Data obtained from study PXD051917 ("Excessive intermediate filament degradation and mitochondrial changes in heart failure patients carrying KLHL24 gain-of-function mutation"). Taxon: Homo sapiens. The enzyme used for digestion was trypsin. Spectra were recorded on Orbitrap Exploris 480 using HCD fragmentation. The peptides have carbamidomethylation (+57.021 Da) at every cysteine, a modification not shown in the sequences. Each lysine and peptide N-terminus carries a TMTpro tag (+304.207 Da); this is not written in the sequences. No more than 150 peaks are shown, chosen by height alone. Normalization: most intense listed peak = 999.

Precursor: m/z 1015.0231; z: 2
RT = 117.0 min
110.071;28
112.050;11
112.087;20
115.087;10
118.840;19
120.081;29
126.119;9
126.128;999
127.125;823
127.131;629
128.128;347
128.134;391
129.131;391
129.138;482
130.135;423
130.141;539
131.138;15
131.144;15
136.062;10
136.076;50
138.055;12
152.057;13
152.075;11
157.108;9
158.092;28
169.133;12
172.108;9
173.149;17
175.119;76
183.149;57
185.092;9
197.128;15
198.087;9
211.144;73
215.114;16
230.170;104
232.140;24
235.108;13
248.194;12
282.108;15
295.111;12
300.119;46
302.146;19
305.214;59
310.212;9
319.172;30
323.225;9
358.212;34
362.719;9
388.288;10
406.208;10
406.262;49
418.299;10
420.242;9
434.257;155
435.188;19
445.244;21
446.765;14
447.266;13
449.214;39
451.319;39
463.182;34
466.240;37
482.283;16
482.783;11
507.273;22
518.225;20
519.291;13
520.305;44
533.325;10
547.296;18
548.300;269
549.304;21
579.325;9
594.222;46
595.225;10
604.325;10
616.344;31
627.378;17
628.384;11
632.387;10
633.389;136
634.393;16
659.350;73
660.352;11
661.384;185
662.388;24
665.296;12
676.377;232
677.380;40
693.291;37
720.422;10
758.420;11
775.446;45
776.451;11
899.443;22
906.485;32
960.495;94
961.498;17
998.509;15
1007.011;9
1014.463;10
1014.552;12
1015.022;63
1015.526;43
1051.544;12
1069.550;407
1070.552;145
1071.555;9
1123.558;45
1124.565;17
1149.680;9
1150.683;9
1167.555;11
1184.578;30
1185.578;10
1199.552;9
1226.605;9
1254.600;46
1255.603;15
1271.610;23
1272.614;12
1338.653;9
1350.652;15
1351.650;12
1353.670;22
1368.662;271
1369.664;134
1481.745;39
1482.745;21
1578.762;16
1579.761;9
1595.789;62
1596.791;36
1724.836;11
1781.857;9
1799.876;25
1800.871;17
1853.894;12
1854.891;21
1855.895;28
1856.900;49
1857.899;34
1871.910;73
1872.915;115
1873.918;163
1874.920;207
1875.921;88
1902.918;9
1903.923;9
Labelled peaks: {"126.128": "reporter", "127.125": "reporter", "127.131": "reporter", "130.141": "reporter", "129.138": "reporter", "130.135": "reporter", "1069.550": "y9", "129.131": "reporter", "128.134": "reporter", "128.128": "reporter", "1368.662": "y12", "548.300": "b2", "676.377": "y6", "661.384": "b3", "434.257": "b1", "1070.552": "y9 isotope", "633.389": "a3", "1369.664": "y12 isotope", "960.495": "b6", "175.119": "y1", "211.144": "internal LP", "659.350": "y6-NH3", "1015.022": "precursor++", "1595.789": "y14", "305.214": "intact tag", "183.149": "internal LP-CO", "136.076": "Imm-Y", "406.262": "a1", "1254.600": "b8", "594.222": "internal PSDYM", "300.119": "internal PSD", "1123.558": "b7", "775.446": "y7", "520.305": "a2", "1015.526": "precursor++ isotope", "677.380": "y6 isotope", "1481.745": "y13", "449.214": "y4-NH3", "466.240": "y4", "693.291": "internal PSDYMV", "1596.791": "y14 isotope", "358.212": "internal PIF", "463.182": "internal PSDY", "906.485": "y8", "319.172": "y3", "1184.578": "y10", "120.081": "Imm-F", "158.092": "y1-NH3", "232.140": "y2", "662.388": "b3 isotope", "1271.610": "y11", "1353.670": "b9", "1482.745": "y13 isotope", "549.304": "b2 isotope", "445.244": "internal PIFS", "112.087": "Imm-R-NH3", "302.146": "y3-NH3", "961.498": "b6 isotope", "1124.565": "b7 isotope", "634.393": "a3 isotope", "215.114": "y2-NH3", "1578.762": "y14-NH3", "1350.652": "y12-H2O", "1255.603": "b8 isotope", "282.108": "internal PSD-H2O", "131.138": "reporter", "131.144": "reporter", "197.128": "internal VP", "235.108": "internal FS", "1351.650": "y12-H2O isotope", "169.133": "internal VP-CO", "1051.544": "y9-H2O", "295.111": "internal YM", "1272.614": "y11 isotope", "1167.555": "y10-NH3", "758.420": "y7-NH3", "776.451": "y7 isotope", "660.352": "y6-NH3 isotope", "595.225": "internal PSDYM isotope", "1185.578": "y10 isotope", "157.108": "y1-H2O", "310.212": "internal VPI", "579.325": "y5", "185.092": "internal PS", "1071.555": "y9 2nd isotope", "1226.605": "a8", "1579.761": "y14-NH3 isotope", "126.119": "reporter"}
Suggested sequence: ENLPSDYMVPIFSGR [99%]
Theoretical neutral mass: 2028.0311 Da
Share of listed intensity explained: 85%
Cleavages seen: 14 of 14
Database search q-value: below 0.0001
Order taken from the database: none